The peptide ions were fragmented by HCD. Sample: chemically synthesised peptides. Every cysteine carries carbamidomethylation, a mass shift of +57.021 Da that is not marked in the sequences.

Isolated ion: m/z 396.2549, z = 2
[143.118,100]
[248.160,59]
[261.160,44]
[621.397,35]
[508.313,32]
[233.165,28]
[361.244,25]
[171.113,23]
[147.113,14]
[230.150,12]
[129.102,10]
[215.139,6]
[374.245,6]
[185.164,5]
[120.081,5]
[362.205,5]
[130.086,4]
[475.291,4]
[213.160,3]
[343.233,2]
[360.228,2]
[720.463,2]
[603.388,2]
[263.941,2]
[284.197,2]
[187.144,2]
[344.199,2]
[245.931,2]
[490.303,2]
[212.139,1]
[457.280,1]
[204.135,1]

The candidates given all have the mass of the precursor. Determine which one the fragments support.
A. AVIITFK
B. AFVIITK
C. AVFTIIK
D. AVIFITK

D, sequence AVIFITK. Series b and y, matched ions: 6 for A, 4 for B, 4 for C and 8 for D.

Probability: 99%
Marked peaks:
immonium F: 120.081
y1-H2O: 129.102
y1-NH3: 130.086
a2: 143.118
y1: 147.113
b2: 171.113
int(VI-CO): 185.164
int(IT-CO): 187.144
int(VI): 213.160
int(IT): 215.139
y2-H2O: 230.150
int(IF-CO): 233.165
y2: 248.160
int(IF): 261.160
b3: 284.197
y3-H2O: 343.233
int(FIT-H2O): 344.199
int(VIF): 360.228
y3: 361.244
int(FIT): 362.205
int(IFI): 374.245
int(IFIT): 475.291
y4-H2O: 490.303
y4: 508.313
y5-H2O: 603.388
y5: 621.397
y6: 720.463